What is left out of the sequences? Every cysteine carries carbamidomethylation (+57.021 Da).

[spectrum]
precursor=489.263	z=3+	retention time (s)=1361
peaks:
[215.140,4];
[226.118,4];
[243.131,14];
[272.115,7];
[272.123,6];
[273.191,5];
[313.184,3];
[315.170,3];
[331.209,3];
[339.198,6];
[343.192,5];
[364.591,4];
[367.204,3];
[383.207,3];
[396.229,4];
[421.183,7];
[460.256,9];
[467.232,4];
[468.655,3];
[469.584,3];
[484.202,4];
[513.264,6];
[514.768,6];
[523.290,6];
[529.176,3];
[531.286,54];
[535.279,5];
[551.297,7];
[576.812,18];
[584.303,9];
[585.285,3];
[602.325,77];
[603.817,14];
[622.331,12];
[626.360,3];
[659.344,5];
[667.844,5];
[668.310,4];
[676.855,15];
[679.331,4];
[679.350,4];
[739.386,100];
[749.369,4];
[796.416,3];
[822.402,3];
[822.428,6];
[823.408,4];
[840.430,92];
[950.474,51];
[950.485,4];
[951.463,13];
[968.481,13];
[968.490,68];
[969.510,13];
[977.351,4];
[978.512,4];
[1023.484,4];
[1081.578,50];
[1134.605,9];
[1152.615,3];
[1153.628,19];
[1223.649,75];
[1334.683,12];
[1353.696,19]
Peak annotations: 331.21 y3 | 460.26 y4 | 531.29 y5 | 602.33 y6 | 739.39 y7 | 840.43 y8 | 968.49 y9 | 1081.58 y10 | 1152.62 y11 | 576.81 y11(2+) | 1223.65 y12 | 676.86 y13(2+) | 243.13 b2 | 626.36 b6 | 822.43 y8-H2O | 823.41 y8-NH3 | 950.49 y9-H2O | 951.46 y9-NH3 | 1134.61 y11-H2O | 603.82 y12-NH3(2+) | 1334.68 y13-H2O | 667.84 y13-H2O(2+) | 367.20 b4-H2O | 215.14 a2 | 272.12 int EAA
Candidates, best first:
#1 IEAAIQTHAAEGVR, 99%
Modifications: none | Formula: C62H104N20O21 | Calculated mass: 1464.7685 Da | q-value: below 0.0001 | Protein match: Proline iminopeptidase (CCNA_00357, A0A0H3C4C7) | Position in protein: 203-216 | Protein's organism: Caulobacter vibrioides | Residues the ladder does not order: G12-R14

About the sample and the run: The analysed material came from Caulobacter vibrioides NA1000. Recorded for this sample: strain: NA1000; material: whole cells. Protease for the digest: trypsin. Instrument | timsTOF Pro.